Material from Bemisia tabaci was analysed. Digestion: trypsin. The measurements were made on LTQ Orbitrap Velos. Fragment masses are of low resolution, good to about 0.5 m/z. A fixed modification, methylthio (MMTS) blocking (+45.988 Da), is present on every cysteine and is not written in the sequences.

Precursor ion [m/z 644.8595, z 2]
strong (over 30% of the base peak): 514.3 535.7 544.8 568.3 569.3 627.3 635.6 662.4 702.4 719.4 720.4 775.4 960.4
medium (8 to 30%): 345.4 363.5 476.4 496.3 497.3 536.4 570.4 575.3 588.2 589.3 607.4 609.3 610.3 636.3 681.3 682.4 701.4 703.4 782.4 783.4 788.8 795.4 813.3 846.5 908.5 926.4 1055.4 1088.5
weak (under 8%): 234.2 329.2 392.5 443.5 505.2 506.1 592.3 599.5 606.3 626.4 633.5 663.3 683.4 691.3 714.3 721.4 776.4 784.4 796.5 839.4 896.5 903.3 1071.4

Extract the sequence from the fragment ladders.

Precursor m/z 644.8595 at 2+ works out to 1287.704 Da neutral mass.

y ladder, read from the C-terminal end, beginning with water plus a proton (19.018):
y2 234.2: +215.2 = a gap (could be K/Q + S, or N + T, in either order)
y4 476.4: +242.2 = a gap (could be E + L/I, or K/Q + N, in either order)
y5 575.3: +98.9 = V
y6 662.4: +87.1 = S
y7 775.4: +113.0 = L/I
y8 846.5: +71.1 = A
y9 960.4: +113.9 = N
y10 1088.5: +128.1 = K/Q
MH+ exceeds the last y ion by 200.2, corresponding to a gap (could be A + E, or L/I + S, or T + V, in either order)

b series, read from the N-terminus, beginning at a proton (1.007):
b ion 329.2: +328.2 = an unassigned stretch
b ion 514.3: +185.1 = a gap (could be A + N, or G + K/Q, in either order)
b ion 627.3: +113.0 = L/I
b ion 714.3: +87.0 = S
b ion 813.3: +99.0 = V
b ion 926.4: +113.1 = L/I
How far from the last b ion to MH+ minus water? 344.3 = an unassigned stretch

Between the cleavages of b 926.4 and y 234.2, by the precursor mass: 129.1 = E

Result: [200.2 Da](K/Q)NALSVLE[215.2 Da], incomplete where a mass is shown. L = Leu or Ile.

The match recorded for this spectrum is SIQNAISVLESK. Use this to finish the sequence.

SI weighs 200.116, for the gap of 200.2.
SK weighs 215.127, for the gap of 215.2.
Peptide mass: 1287.703 Da (calculated).

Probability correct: 99%
Fragment annotation: 234.2 y(2) | 329.2 b(3) | 476.4 y(4) | 496.3 b(5)-H2O | 497.3 b(5)-NH3 | 514.3 b(5) | 544.8 y(10)(2+) | 575.3 y(5) | 592.3 y(11)-H2O(2+) | 609.3 b(6)-H2O | 627.3 b(6) | 635.6 p-H2O(2+) | 662.4 y(6) | 663.3 y(6) M+1 | 714.3 b(7) | 775.4 y(7) | 776.4 y(7) M+1 | 795.4 b(8)-H2O | 813.3 b(8) | 846.5 y(8) | 908.5 b(9)-H2O | 926.4 b(9) | 960.4 y(9) | 1088.5 y(10)